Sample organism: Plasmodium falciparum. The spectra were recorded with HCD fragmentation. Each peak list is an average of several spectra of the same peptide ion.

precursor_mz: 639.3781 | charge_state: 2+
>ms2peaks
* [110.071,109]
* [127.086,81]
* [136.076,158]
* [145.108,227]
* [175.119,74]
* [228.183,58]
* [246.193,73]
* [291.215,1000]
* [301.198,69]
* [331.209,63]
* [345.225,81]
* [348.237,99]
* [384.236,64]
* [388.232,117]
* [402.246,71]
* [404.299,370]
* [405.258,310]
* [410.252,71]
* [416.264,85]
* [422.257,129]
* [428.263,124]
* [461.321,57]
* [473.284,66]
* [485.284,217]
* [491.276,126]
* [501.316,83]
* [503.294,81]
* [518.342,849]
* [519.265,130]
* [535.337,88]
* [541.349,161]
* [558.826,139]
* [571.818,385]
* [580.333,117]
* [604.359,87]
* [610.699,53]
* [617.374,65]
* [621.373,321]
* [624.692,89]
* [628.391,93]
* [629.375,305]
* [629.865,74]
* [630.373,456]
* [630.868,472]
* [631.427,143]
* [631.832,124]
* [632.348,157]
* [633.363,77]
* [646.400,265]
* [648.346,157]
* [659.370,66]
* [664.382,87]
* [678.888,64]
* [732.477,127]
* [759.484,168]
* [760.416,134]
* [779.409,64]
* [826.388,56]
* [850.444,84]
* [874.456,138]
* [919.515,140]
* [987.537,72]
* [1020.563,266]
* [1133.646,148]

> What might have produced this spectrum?
[+144.1021]-LTC[+57.0215]LQNLK[+144.1021]
Certainty: secure, 99%

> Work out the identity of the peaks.
y1 at 291.22, y3 at 518.34, parent-NH3++ at 630.87, parent-H2O++ at 630.37, y2 at 404.30, y4-NH3 at 629.38, y7 at 1020.56, y4 at 646.40, whole tag at 145.11, y5 at 759.48, y6 at 919.52, b6 at 874.46, b5 at 760.42, a3 at 491.28, y4-H2O at 628.39, y3-NH3 at 501.32, b7 at 987.54

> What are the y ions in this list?
y1, y2, y3, y4, y5, y6 and y7.

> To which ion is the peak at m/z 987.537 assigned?
The annotation at m/z 987.537 is b7, which stands for the first 7 residues (LTCLQNL), charge 1+.

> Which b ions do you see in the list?
b5, b6 and b7.